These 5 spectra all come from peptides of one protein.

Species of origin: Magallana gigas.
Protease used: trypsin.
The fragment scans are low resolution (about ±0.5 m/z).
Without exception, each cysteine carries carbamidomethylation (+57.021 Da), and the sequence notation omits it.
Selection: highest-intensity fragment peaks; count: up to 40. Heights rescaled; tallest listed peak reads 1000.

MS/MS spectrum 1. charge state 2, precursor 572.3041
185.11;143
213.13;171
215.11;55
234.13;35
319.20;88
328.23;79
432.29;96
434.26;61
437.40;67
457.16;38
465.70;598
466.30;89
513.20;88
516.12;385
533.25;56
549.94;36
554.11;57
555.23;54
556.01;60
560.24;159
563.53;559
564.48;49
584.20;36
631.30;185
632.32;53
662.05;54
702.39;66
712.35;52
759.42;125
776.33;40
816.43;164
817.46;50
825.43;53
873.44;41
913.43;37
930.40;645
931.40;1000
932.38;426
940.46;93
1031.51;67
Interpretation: IVDGGAAQIDGK
ID confidence: 0.99
Assigned peaks:
* 185.11 = a2+
* 213.13 = b2+
* 319.20 = y3+
* 328.23 = b3+
* 432.29 = y4+
* 466.30 = y10++
* 513.20 = b6+
* 516.12 = y11++
* 560.24 = y5+
* 563.53 = precursor-H2O++
* 584.20 = b7+
* 631.30 = y6+
* 632.32 = y6+ 13C
* 702.39 = y7+
* 712.35 = b8+
* 759.42 = y8+
* 816.43 = y9+
* 817.46 = y9+ 13C
* 825.43 = b9+
* 913.43 = y10-H2O+
* 931.40 = y10+
* 932.38 = y10+ 13C
* 940.46 = b10+

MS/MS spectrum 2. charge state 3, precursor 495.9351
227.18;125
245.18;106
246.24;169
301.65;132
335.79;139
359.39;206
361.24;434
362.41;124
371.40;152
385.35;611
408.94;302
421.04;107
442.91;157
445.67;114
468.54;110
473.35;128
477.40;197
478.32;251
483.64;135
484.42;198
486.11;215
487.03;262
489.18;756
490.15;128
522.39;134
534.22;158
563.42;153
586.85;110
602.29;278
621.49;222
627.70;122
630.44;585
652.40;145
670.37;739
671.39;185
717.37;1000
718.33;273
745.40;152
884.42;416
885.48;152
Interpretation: IISINEVDLQDAR
ID confidence: 0.99
Assigned peaks:
* 227.18 = b2+
* 245.18 = y4++
* 246.24 = y2+
* 301.65 = y5++
* 335.79 = b6++
* 359.39 = y6++
* 361.24 = y3+
* 362.41 = y3+ 13C
* 385.35 = b7++
* 408.94 = y7++
* 442.91 = b8++
* 473.35 = y8++
* 489.18 = y4+
* 490.15 = y4+ 13C
* 563.42 = b10++
* 586.85 = y10++
* 602.29 = y5+
* 630.44 = y11++
* 652.40 = b6-H2O+
* 670.37 = b6+
* 671.39 = b6+ 13C
* 717.37 = y6+
* 718.33 = y6+ 13C
* 884.42 = b8+
* 885.48 = b8+ 13C

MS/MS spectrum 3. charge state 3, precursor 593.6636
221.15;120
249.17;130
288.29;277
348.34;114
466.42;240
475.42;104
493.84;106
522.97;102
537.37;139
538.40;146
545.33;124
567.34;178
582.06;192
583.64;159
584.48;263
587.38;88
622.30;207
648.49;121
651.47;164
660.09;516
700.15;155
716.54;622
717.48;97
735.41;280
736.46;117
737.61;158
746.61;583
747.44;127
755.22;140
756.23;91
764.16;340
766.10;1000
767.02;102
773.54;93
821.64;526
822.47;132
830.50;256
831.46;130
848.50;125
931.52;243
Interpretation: HDQAVALLTGIDKEIR
ID confidence: 0.99
Assigned peaks:
* 288.29 = y2+
* 466.42 = y8++ or b9-H2O++
* 475.42 = b9++
* 522.97 = y9++
* 545.33 = y4+
* 622.30 = b6+
* 700.15 = y13++
* 735.41 = b7+
* 736.46 = b7+ 13C
* 737.61 = b14-H2O++
* 746.61 = b14++
* 764.16 = y14++
* 773.54 = y6+
* 821.64 = y15++
* 830.50 = y7+
* 831.46 = y7+ 13C
* 848.50 = b8+
* 931.52 = y8+

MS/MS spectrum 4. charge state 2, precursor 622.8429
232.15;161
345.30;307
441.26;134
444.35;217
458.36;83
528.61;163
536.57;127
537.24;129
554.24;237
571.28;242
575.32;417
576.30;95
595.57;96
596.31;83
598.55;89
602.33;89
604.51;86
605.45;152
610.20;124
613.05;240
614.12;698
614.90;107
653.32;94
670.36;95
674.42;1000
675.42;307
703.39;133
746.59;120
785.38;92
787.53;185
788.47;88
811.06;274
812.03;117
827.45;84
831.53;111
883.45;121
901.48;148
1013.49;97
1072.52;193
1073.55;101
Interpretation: TAGNNIVMVLGR
ID confidence: 0.99
Assigned peaks:
* 232.15 = y2+
* 345.30 = y3+
* 441.26 = b5-NH3+
* 444.35 = y4+
* 554.24 = b6-NH3+
* 571.28 = b6+
* 575.32 = y5+
* 576.30 = y5+ 13C
* 614.12 = precursor-H2O++
* 653.32 = b7-NH3+
* 670.36 = b7+
* 674.42 = y6+
* 675.42 = y6+ 13C
* 787.53 = y7+
* 788.47 = y7+ 13C
* 883.45 = b9-NH3+
* 901.48 = y8+
* 1013.49 = b10+
* 1072.52 = y10+
* 1073.55 = y10+ 13C

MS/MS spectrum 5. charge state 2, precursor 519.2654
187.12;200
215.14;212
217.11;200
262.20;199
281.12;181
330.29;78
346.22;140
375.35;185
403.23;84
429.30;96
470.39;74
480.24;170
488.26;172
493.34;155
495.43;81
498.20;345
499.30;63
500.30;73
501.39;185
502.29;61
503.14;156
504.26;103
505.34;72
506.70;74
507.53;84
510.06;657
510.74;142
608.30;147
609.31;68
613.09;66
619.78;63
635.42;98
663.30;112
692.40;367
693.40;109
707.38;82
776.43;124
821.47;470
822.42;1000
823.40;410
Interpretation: TDEGIFISR
ID confidence: 0.99
Assigned peaks:
* 217.11 = b2+
* 262.20 = y2+
* 346.22 = b3+
* 375.35 = y3+
* 403.23 = b4+
* 488.26 = a5+
* 498.20 = b5-H2O+
* 499.30 = b5-H2O+ 13C
* 510.06 = precursor-H2O++
* 635.42 = y5+
* 663.30 = b6+
* 692.40 = y6+
* 693.40 = y6+ 13C
* 776.43 = b7+
* 821.47 = y7+

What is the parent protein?
Protein lap4 (CGI_10025025, K1QIL3).